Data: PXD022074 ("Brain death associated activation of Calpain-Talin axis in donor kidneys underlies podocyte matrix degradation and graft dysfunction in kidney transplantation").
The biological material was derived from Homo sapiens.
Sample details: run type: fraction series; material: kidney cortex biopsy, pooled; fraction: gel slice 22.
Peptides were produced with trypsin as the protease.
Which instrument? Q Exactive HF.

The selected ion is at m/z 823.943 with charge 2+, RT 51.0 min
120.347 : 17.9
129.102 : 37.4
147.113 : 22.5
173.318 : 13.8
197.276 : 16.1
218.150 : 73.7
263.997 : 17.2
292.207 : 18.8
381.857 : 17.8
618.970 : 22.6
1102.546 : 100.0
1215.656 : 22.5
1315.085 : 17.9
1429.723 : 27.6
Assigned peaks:
147.113 → y(1)
218.150 → y(2)
1102.546 → b(9)
1215.656 → b(10)
1429.723 → b(12)
129.102 → y(1)-H2O
Matches:
1. LIDRENFVDIVDAK, probability 90%
Molecular formula: C73H119N19O24
Matched intensity: 67%
Bonds covered: 4 of 13
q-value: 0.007
Species: Homo sapiens
Neutral mass: 1645.871 Da
Order not shown by the fragments: L1-D9, V11-D12